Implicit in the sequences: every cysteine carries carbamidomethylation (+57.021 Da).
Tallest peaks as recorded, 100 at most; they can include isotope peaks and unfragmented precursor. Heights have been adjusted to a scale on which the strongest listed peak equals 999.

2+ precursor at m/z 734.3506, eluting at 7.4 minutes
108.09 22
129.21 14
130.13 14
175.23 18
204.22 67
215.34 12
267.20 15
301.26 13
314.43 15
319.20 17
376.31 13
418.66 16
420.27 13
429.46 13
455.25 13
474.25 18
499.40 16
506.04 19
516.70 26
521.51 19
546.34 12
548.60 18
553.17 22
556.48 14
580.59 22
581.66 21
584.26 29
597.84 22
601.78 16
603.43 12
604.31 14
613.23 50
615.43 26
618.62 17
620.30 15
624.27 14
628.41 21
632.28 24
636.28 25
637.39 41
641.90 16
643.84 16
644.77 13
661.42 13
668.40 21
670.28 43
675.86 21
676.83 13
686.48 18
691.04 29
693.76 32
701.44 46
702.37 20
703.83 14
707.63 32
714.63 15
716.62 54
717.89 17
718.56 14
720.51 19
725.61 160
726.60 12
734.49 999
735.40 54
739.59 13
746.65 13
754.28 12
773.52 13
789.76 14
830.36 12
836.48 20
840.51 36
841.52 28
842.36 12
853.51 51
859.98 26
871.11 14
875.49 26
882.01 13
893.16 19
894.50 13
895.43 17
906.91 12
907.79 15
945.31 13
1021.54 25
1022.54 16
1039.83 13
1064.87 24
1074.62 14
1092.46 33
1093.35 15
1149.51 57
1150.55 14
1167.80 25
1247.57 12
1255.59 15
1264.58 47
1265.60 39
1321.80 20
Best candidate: EGGGGGGRPGAPAAGDGK, near certain, 99%
Elemental formula: C58H94N22O23
Intensity explained: 24%
Bond coverage: 9 of 17
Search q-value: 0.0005
Protein match: Heterogeneous nuclear ribonucleoprotein U (HNRNPU, Q00839)
Protein positions: 217-234
Residues whose order the peaks leave open: E1-G3, G5-R8, P9-G10, P12-A13, G17-K18
Marked peaks: 129.21 (y1-H2O); 130.13 (y1-NH3); 204.22 (y2); 319.20 (y3); 376.31 (y4); 613.23 (y15 2+); 615.43 (y7); 628.41 (b8); 668.40 (y8-H2O); 686.48 (y8); 725.61 (precursor-H2O 2+); 836.48 (b11-NH3); 840.51 (y10); 853.51 (b11); 1021.54 (b13); 1022.54 (b13 iso1); 1074.62 (b14-H2O); 1149.51 (b15); 1150.55 (b15 iso1); 1167.80 (y14); 1247.57 (b16-NH3); 1264.58 (b16); 1265.60 (b16 iso1)

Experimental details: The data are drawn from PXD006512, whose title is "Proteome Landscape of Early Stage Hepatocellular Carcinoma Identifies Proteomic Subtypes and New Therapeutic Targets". Sample: Homo sapiens. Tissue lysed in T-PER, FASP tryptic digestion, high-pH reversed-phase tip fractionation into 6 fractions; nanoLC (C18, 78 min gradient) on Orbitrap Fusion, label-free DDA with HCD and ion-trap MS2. Proteolytic enzyme: trypsin. Run on Orbitrap Fusion, fragmented with HCD. Expect fragment mass errors of up to 0.5 m/z.